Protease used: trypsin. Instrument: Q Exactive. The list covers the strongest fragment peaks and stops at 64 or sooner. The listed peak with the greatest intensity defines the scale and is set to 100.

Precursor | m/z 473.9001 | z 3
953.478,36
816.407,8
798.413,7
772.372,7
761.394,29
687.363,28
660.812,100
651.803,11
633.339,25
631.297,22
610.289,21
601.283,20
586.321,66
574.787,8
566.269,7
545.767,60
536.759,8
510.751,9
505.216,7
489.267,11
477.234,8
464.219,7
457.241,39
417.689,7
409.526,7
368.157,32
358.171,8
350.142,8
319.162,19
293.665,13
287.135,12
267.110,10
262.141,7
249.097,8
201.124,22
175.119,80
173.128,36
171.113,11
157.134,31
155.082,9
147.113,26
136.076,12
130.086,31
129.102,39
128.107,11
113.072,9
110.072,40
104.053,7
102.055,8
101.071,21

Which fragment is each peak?
y1 +K = 147.113 | y2 +D = 262.141 | y3 +G = 319.162 | y5 +GL = 489.267 | y6 +P = 586.321 | y6^2 = 293.665 | y7 +T = 687.363 | y8 +E = 816.407 | y9 +H = 953.478 | y9^2 = 477.234 | y10^2 +H = 545.767 | y11^2 +E = 610.289 | y12^2 +T = 660.812 | b2 +VT = 201.124 | b7^2 = 417.689 | y1-H2O = 129.102 | y1-NH3 = 130.086 | y8-H2O = 798.413 | y10-H2O^2 = 536.759 | y11-H2O^2 = 601.283 | y12-H2O^2 = 651.803 | a2 = 173.128 | PG internal = 155.082 | GL internal = 171.113 | EH-H2O internal = 249.097 | EH internal = 267.110 | TEH internal = 368.157 | TEHH internal = 505.216 | imm. E = 102.055 | imm. H = 110.072

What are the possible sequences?
1. VTEHHETPGLGDK, probability 0.99

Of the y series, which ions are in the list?
y1, y2, y3, y5, y6, y7, y8, y9, y10, y11 and y12.